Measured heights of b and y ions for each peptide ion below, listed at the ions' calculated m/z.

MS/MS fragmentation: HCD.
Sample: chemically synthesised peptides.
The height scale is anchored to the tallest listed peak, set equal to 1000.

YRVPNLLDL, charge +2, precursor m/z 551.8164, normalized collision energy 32
m/z:132.102; rel:200; id:y1,
m/z:247.129; rel:400; id:y2,
m/z:315.672; rel:90; id:b5(2+),
m/z:320.172; rel:90; id:b2,
m/z:360.213; rel:30; id:y3,
m/z:372.214; rel:120; id:b6(2+),
m/z:419.240; rel:110; id:b3,
m/z:428.756; rel:30; id:b7(2+),
m/z:630.336; rel:640; id:b5,
m/z:743.420; rel:1000; id:b6,
m/z:856.504; rel:500; id:b7,
m/z:971.531; rel:380; id:b8

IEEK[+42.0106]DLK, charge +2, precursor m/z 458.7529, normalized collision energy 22
m/z:147.113; rel:70; id:y1,
m/z:243.134; rel:510; id:b2,
m/z:260.197; rel:300; id:y2,
m/z:372.177; rel:30; id:b3,
m/z:375.224; rel:30; id:y3,
m/z:402.211; rel:40; id:y6(2+),
m/z:542.282; rel:20; id:b4,
m/z:545.329; rel:100; id:y4,
m/z:657.309; rel:200; id:b5,
m/z:674.372; rel:1000; id:y5,
m/z:770.393; rel:30; id:b6,
m/z:803.415; rel:760; id:y6

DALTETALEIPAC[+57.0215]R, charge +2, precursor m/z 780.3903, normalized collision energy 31
m/z:175.119; rel:80; id:y1,
m/z:187.071; rel:130; id:b2,
m/z:300.155; rel:140; id:b3,
m/z:335.150; rel:20; id:y2,
m/z:401.203; rel:110; id:b4,
m/z:406.187; rel:20; id:y3,
m/z:503.239; rel:1000; id:y4,
m/z:530.246; rel:30; id:b5,
m/z:616.324; rel:430; id:y5,
m/z:631.293; rel:40; id:b6,
m/z:702.330; rel:70; id:b7,
m/z:745.366; rel:460; id:y6,
m/z:815.415; rel:40; id:b8,
m/z:858.450; rel:530; id:y7,
m/z:929.487; rel:360; id:y8,
m/z:944.457; rel:40; id:b9,
m/z:1030.535; rel:440; id:y9,
m/z:1159.578; rel:250; id:y10,
m/z:1260.625; rel:250; id:y11

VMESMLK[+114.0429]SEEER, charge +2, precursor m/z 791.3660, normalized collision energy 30
m/z:175.119; rel:130; id:y1,
m/z:231.116; rel:420; id:b2,
m/z:304.162; rel:210; id:y2,
m/z:360.159; rel:160; id:b3,
m/z:433.204; rel:150; id:y3,
m/z:446.212; rel:40; id:y6(2+),
m/z:447.191; rel:140; id:b4,
m/z:502.754; rel:100; id:y7(2+),
m/z:562.247; rel:150; id:y4,
m/z:568.274; rel:60; id:y8(2+),
m/z:578.231; rel:70; id:b5,
m/z:611.790; rel:150; id:y9(2+),
m/z:649.279; rel:980; id:y5,
m/z:676.312; rel:160; id:y10(2+),
m/z:691.315; rel:50; id:b6,
m/z:741.832; rel:220; id:y11(2+),
m/z:891.417; rel:1000; id:y6,
m/z:933.453; rel:70; id:b7,
m/z:1004.501; rel:830; id:y7,
m/z:1135.541; rel:370; id:y8,
m/z:1222.573; rel:680; id:y9,
m/z:1351.616; rel:580; id:y10,
m/z:1482.656; rel:50; id:y11

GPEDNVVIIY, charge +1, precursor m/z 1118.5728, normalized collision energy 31
m/z:155.081; rel:145; id:b2,
m/z:284.124; rel:387; id:b3,
m/z:295.165; rel:81; id:y2,
m/z:399.151; rel:871; id:b4,
m/z:513.194; rel:403; id:b5,
m/z:612.262; rel:1000; id:b6,
m/z:711.331; rel:613; id:b7,
m/z:824.415; rel:613; id:b8,
m/z:937.499; rel:113; id:b9

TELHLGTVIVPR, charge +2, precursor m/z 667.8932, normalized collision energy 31
m/z:175.119; rel:30; id:y1,
m/z:231.098; rel:220; id:b2,
m/z:272.172; rel:140; id:y2,
m/z:344.182; rel:20; id:b3,
m/z:371.240; rel:80; id:y3,
m/z:481.241; rel:370; id:b4,
m/z:484.324; rel:80; id:y4,
m/z:496.306; rel:510; id:y9(2+),
m/z:552.848; rel:170; id:y10(2+),
m/z:583.393; rel:80; id:y5,
m/z:594.325; rel:220; id:b5,
m/z:617.369; rel:20; id:y11(2+),
m/z:651.346; rel:40; id:b6,
m/z:684.440; rel:90; id:y6,
m/z:741.462; rel:1000; id:y7,
m/z:752.394; rel:30; id:b7,
m/z:851.462; rel:30; id:b8,
m/z:854.546; rel:640; id:y8,
m/z:991.605; rel:210; id:y9,
m/z:1063.615; rel:40; id:b10,
m/z:1104.689; rel:60; id:y10

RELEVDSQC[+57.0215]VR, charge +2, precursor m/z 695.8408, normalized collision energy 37
m/z:175.119; rel:450; id:y1,
m/z:274.187; rel:80; id:y2,
m/z:286.151; rel:90; id:b2,
m/z:371.690; rel:10; id:b6(2+),
m/z:399.235; rel:40; id:b3,
m/z:415.206; rel:30; id:b7(2+),
m/z:434.218; rel:50; id:y3,
m/z:528.278; rel:260; id:b4,
m/z:559.251; rel:30; id:b9(2+),
m/z:562.277; rel:30; id:y4,
m/z:627.346; rel:170; id:b5,
m/z:649.309; rel:1000; id:y5,
m/z:742.373; rel:800; id:b6,
m/z:764.336; rel:120; id:y6,
m/z:829.405; rel:150; id:b7,
m/z:863.404; rel:200; id:y7,
m/z:957.464; rel:220; id:b8,
m/z:992.447; rel:140; id:y8,
m/z:1105.531; rel:250; id:y9,
m/z:1117.494; rel:110; id:b9,
m/z:1216.563; rel:80; id:b10,
m/z:1234.573; rel:170; id:y10

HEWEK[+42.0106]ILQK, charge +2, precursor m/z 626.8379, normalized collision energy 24
m/z:147.113; rel:140; id:y1,
m/z:267.109; rel:800; id:b2,
m/z:275.171; rel:150; id:y2,
m/z:376.672; rel:70; id:b5(2+),
m/z:388.255; rel:150; id:y3,
m/z:433.214; rel:90; id:b6(2+),
m/z:453.188; rel:100; id:b3,
m/z:489.756; rel:70; id:b7(2+),
m/z:501.340; rel:80; id:y4,
m/z:558.308; rel:40; id:y8(2+),
m/z:582.231; rel:90; id:b4,
m/z:671.445; rel:110; id:y5,
m/z:752.336; rel:130; id:b5,
m/z:800.488; rel:150; id:y6,
m/z:865.420; rel:300; id:b6,
m/z:978.504; rel:280; id:b7,
m/z:986.567; rel:1000; id:y7,
m/z:1106.563; rel:200; id:b8,
m/z:1115.609; rel:410; id:y8